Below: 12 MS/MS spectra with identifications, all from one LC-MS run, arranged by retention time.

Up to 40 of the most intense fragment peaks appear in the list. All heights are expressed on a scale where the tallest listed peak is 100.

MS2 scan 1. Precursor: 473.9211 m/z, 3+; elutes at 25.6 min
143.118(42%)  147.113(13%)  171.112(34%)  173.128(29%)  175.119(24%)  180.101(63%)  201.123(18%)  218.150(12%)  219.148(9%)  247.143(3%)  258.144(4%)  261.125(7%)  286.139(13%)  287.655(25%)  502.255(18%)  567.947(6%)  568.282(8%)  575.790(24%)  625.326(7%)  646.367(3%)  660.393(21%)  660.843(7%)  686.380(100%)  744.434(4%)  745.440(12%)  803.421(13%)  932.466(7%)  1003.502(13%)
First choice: VAVFAEGAKAEEAK (confidence 99%)
Peak identities: 143.118: a2, 171.112: b2, 575.790: y11++, 201.123: y2-NH3, 502.255: y10++, 1003.502: y10, 803.421: y8, 147.113: y1, 218.150: y2, 625.326: y12++, 660.843: y13++, 932.466: y9

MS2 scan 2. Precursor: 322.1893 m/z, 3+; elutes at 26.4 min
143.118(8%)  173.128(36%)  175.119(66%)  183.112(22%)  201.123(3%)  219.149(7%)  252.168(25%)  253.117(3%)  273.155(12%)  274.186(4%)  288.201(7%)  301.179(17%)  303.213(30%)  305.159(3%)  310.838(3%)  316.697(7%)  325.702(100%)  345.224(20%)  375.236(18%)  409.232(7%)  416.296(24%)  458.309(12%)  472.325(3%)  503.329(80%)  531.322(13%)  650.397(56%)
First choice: NTVFSIKR (confidence 95%)
Peak identities: 325.702: y5++, 503.329: y4, 175.119: y1, 650.397: y5, 173.128: internal TV-CO, 303.213: y2, 252.168: y4++, 416.296: y3, 183.112: internal TV-H2O, 375.236: y6++, 316.697: y5-H2O++, 201.123: internal TV

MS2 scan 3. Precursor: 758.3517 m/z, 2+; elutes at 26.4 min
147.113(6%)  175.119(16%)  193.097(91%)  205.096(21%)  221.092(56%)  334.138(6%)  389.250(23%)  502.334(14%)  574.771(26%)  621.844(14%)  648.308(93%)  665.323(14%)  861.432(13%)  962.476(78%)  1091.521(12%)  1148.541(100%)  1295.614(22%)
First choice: GYFGETDEDINKK (confidence 99%)
Peak identities: 1148.541: y10, 648.308: y11++, 193.097: a2, 962.476: y8, 221.092: b2, 574.771: y10++, 389.250: y3, 1295.614: y11, 205.096: internal FG, 502.334: y4, 861.432: y7, 1091.521: y9, 334.138: internal FGE, 147.113: y1

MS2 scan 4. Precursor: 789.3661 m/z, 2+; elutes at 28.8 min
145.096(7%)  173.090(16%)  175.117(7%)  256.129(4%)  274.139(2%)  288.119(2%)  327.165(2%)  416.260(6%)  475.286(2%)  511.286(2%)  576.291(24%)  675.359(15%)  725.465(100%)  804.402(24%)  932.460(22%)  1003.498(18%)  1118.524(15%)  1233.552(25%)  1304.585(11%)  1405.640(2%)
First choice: TATADDAQEVC(cam)GAIR (confidence 99%)
Peak identities: 1233.552: y11, 576.291: y5, 804.402: y7, 932.460: y8, 1003.498: y9, 173.090: b2, 1118.524: y10, 675.359: y6, 1304.585: y12, 145.096: a2, 175.117: y1, 416.260: y4, 256.129: b3-H2O, 327.165: b4-H2O, 274.139: b3, 1405.640: y13, 288.119: internal TAD

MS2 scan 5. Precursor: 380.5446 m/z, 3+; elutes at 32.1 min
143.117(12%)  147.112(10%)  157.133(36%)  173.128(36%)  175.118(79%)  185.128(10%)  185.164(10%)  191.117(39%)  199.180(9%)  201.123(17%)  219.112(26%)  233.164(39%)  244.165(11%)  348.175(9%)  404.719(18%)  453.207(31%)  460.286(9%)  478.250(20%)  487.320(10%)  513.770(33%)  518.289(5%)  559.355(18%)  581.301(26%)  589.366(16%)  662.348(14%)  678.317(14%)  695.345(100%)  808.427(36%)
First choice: IAFINKYDR (confidence 99%)
Peak identities: 695.345: y5, 175.118: y1, 191.117: internal AF-CO, 808.427: y6, 157.133: a2, 513.770: y8++, 453.207: y3, 219.112: internal AF, 581.301: y4, 478.250: y7++, 404.719: y6++, 678.317: y5-NH3, 185.128: b2, 348.175: y5++

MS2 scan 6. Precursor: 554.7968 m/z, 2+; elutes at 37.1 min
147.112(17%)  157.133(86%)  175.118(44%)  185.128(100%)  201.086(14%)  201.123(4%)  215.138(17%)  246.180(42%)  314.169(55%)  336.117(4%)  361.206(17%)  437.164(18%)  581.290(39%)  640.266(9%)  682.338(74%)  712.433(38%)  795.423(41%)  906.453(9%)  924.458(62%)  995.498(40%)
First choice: LAELTGYDVK (confidence 99%)
Peak identities: 185.128: b2, 157.133: a2, 682.338: y6, 924.458: y8, 314.169: b3, 246.180: y2, 795.423: y7, 995.498: y9, 581.290: y5, 437.164: internal TGYD, 215.138: internal LT, 147.112: y1, 361.206: y3, 201.086: internal AE, 906.453: y8-H2O, 336.117: internal GYD

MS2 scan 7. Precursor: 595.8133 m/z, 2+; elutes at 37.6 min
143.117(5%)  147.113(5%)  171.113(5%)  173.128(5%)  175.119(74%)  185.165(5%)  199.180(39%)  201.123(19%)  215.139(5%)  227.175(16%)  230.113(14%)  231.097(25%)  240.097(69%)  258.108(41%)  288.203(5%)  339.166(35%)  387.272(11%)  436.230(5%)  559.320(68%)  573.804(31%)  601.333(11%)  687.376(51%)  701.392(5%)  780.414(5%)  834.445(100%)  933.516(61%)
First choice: EQVFQGDVIR (confidence 99%)
Peak identities: 834.445: y7, 175.119: y1, 240.097: b2-H2O, 559.320: y5, 933.516: y8, 687.376: y6, 258.108: b2, 339.166: b3-H2O, 230.113: a2, 387.272: y3, 288.203: y2

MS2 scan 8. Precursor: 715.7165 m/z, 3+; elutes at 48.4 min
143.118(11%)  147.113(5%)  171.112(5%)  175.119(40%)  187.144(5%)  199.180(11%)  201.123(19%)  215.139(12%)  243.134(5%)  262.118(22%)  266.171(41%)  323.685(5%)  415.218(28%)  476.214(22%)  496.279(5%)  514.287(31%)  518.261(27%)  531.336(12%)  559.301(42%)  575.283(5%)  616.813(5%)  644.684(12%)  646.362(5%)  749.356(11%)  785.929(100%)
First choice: VDFNVPLKDGVVTDDTRVR (confidence 90%)
Peak identities: 785.929: y14++, 559.301: y10++, 266.171: y4++, 175.119: y1, 415.218: internal VVTD, 476.214: b4, 262.118: internal FN, 201.123: internal VT, 531.336: y4, 646.362: y5, 616.813: y11++, 323.685: y5++, 575.283: b5

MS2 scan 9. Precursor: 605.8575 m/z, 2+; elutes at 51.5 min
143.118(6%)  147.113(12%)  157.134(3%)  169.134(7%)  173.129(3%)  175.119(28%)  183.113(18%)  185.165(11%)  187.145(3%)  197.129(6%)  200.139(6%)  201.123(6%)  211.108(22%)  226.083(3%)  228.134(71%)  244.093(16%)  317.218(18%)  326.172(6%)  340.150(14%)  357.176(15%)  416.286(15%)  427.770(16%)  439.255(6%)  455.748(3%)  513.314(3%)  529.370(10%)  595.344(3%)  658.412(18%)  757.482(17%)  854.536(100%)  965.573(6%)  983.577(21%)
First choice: LNEPVEIVGIK (confidence 99%)
Peak identities: 854.536: y8, 228.134: b2, 211.108: b2-NH3, 983.577: y9, 317.218: y3, 658.412: y6, 757.482: y7, 427.770: y8++, 244.093: internal NE, 416.286: y4, 357.176: b3, 340.150: b3-NH3, 147.113: y1, 529.370: y5, 169.134: internal PV-CO, 200.139: a2, 197.129: internal PV, 965.573: y9-H2O, 439.255: internal PVEI, 326.172: internal EPV, 595.344: internal PVEIVG, 226.083: internal NE-H2O

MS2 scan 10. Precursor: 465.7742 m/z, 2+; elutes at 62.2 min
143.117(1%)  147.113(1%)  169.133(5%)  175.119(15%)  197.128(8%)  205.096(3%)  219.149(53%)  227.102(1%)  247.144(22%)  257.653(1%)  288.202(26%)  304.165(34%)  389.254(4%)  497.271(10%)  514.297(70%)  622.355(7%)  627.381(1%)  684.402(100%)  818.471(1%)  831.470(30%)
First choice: VFGIPELR (confidence 99%)
Peak identities: 684.402: y6, 514.297: b5, 219.149: a2, 304.165: b3, 831.470: y7, 288.202: y2, 247.144: b2, 175.119: y1, 497.271: y4-NH3, 205.096: internal FG, 227.102: internal PE, 627.381: y5, 257.653: y4++

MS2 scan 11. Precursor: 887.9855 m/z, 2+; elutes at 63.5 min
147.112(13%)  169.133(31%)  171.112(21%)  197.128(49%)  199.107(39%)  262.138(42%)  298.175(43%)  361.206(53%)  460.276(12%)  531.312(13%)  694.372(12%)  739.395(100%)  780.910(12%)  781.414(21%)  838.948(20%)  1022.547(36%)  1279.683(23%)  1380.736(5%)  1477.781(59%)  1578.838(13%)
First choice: VPTPTGSLTNLYAVVDK (confidence 99%)
Peak identities: 739.395: y14++, 1477.781: y14, 361.206: y3, 197.128: b2, 298.175: b3, 262.138: y2, 199.107: internal PT, 1022.547: y9, 169.133: a2, 1279.683: y12, 781.414: y15-H2O++ iso1, 171.112: internal AV, 531.312: y5, 1578.838: y15, 147.112: y1, 780.910: y15-H2O++, 460.276: y4, 694.372: y6, 1380.736: y13

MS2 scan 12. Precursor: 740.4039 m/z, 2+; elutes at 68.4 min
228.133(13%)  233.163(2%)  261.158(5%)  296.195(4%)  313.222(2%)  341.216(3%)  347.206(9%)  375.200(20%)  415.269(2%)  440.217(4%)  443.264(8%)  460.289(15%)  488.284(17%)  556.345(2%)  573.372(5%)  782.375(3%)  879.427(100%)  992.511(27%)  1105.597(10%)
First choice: GGLFILPGSAFGTSR (confidence 90%)
Peak identities: 879.427: y9, 992.511: y10, 375.200: b4, 488.284: b5, 460.289: a5, 228.133: b3, 1105.597: y11, 347.206: a4, 261.158: internal LF, 440.217: y9++, 782.375: y8, 233.163: internal LF-CO

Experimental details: Protein cleavage by trypsin. Spectra were acquired on Q Exactive HF.